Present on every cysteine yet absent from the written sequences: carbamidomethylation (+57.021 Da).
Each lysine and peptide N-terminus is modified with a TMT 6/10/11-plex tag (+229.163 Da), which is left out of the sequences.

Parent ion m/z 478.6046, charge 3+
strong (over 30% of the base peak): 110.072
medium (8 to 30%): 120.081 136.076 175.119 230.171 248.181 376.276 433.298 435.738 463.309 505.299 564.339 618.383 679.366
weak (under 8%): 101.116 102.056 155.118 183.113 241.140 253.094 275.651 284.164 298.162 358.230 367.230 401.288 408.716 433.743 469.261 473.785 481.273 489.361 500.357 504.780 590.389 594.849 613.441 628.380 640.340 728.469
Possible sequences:
1. AGFLHDMGK (confidence 0.99)
Chemical formula: C59[13C]8H106N14[15N]2O16S
Calculated monoisotopic mass: 1432.7903 Da
Bond coverage: 7 of 8
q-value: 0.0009
Observed mass: 1432.792 Da
Residues the ladder does not order: A1-G2
Peak assignments:
y1	376.276
y2	433.298
y3	564.339
y4	679.366
y5^2	408.716
b2	358.230
b3	505.299
b4	618.383
b6^2	435.738
a4	590.389
internal HD	253.094
immonium H	110.072
immonium F	120.081
intact tag	230.171

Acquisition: The enzyme used for digestion was trypsin. Instrument: Q Exactive; fragmentation: HCD.